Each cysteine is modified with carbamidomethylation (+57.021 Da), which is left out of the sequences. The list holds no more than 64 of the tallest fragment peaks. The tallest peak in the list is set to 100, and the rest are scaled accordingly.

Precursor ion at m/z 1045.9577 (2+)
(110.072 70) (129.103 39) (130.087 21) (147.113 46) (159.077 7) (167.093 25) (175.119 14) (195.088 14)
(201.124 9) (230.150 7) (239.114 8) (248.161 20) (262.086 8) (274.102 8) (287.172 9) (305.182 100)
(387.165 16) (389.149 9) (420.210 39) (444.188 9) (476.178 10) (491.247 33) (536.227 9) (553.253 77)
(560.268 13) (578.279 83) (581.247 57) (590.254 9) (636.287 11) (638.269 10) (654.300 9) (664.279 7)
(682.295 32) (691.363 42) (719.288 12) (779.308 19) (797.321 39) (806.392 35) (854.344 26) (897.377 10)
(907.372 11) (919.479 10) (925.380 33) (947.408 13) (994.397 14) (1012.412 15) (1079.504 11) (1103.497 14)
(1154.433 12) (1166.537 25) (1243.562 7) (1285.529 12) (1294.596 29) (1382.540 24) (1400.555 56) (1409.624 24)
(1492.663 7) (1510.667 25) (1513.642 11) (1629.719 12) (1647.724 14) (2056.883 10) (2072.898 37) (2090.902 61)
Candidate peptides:
#1 [Gln->pyro-Glu]-QFQGHTDGASCIDISADGTK: confident, 99%
Molecular formula: C86H131N25O34S; Calculated monoisotopic mass: 2089.9011 Da; Intensity explained: 89%; Bond coverage: 17 of 19; Order taken from the database: Q1-Q3
Peaks accounted for: y3 at 305.182; y6 at 578.279; a5 at 553.253; Imm-H at 110.072; precursor at 2090.902; b5 at 581.247; b13 at 1400.555; y1 at 147.113; y7 at 691.363; b7 at 797.321; y1-H2O at 129.103; y4 at 420.210; y8 at 806.392; y5 at 491.247; b9 at 925.380; b6 at 682.295; y13 at 1294.596; b8 at 854.344; y15 at 1510.667; int. GH-CO at 167.093; y11 at 1166.537; b13-H2O at 1382.540; y14 at 1409.624; y1-NH3 at 130.087; y2 at 248.161; b7-H2O at 779.308; b3 at 387.165; b10 at 1012.412; b10-H2O at 994.397; int. GH at 195.088; y16 at 1647.724; y6-H2O at 560.268; y16-H2O at 1629.719; b11-H2O at 1154.433; b12 at 1285.529; y10 at 1079.504; b14 at 1513.642; b9-H2O at 907.372; int. SCID at 476.178; y9 at 919.479; a6 at 654.300; y3-H2O at 287.172; int. IS at 201.124; int. CID at 389.149; b4 at 444.188; int. TDG at 274.102; int. HT at 239.114; b6-H2O at 664.279; int. AS at 159.077; y15-H2O at 1492.663; y2-H2O at 230.150

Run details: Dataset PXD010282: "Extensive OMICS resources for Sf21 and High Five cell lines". The study's record names Spodoptera frugiperda and Trichoplusia ni. Experimental condition: strain: Sf21; material: cells; extract: tryptic peptides, high pH reversed-phase prefractionated; method: MaxQuant Andromeda peak list, HCD FTMS. Protease for the digest: trypsin. Peaks come from MaxQuant's processed lists, in which most multiply charged fragments are given as 1+.